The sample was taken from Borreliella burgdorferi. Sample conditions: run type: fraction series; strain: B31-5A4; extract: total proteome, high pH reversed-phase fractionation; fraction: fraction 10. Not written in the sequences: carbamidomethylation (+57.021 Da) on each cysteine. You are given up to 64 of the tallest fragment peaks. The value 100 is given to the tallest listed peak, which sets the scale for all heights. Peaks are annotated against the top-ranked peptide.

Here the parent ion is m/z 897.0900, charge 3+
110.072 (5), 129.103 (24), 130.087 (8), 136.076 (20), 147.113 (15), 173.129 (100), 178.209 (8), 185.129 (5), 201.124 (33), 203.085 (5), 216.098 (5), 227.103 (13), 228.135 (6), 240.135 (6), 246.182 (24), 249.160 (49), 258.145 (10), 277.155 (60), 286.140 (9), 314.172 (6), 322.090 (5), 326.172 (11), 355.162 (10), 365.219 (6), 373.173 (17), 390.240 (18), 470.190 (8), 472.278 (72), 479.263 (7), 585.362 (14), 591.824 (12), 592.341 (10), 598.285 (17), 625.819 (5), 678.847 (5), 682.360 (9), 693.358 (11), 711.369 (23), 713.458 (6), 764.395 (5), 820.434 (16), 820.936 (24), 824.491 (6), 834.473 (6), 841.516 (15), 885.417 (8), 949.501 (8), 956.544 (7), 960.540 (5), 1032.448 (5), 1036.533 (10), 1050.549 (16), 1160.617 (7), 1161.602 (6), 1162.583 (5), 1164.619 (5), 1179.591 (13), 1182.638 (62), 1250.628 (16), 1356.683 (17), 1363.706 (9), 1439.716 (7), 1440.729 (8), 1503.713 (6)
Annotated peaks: no assignments
Candidate: none found